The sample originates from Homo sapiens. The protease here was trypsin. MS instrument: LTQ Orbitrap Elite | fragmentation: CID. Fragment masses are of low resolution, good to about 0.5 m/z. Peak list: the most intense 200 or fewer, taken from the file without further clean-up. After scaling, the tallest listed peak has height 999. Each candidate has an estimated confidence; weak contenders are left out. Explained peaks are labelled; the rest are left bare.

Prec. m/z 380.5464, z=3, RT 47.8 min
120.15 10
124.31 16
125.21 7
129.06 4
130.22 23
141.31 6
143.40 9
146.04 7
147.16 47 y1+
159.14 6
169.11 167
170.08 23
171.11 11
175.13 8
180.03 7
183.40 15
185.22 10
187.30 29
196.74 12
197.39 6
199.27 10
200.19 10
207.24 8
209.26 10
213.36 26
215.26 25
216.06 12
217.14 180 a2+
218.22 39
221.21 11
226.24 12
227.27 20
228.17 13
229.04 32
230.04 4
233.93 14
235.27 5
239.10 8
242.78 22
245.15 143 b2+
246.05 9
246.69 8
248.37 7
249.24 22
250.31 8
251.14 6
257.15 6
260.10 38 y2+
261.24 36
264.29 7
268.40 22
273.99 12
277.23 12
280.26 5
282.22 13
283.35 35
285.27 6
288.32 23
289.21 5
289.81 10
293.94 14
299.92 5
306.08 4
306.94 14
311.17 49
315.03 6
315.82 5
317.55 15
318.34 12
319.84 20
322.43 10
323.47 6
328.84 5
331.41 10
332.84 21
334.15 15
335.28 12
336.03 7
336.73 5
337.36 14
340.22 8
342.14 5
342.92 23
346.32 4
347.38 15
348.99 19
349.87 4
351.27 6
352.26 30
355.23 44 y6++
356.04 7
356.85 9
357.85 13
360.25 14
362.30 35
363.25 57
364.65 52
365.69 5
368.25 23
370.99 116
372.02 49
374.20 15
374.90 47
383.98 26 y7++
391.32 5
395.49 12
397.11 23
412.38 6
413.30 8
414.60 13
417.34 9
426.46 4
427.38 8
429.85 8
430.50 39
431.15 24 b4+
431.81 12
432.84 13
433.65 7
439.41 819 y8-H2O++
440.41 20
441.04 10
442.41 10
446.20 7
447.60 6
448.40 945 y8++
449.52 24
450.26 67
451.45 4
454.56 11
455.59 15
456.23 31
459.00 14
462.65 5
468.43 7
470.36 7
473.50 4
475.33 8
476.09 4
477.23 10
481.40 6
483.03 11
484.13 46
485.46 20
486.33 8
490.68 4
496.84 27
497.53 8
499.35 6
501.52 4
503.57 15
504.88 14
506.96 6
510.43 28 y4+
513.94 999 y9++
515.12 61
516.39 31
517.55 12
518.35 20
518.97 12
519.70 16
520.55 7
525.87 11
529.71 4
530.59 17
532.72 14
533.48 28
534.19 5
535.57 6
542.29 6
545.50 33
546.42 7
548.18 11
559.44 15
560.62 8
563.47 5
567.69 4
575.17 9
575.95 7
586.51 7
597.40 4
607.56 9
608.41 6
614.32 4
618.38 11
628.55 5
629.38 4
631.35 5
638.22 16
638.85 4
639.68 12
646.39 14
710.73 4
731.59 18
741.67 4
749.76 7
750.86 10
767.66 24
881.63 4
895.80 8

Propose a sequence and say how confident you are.
IMEGAQLHIK [0.99]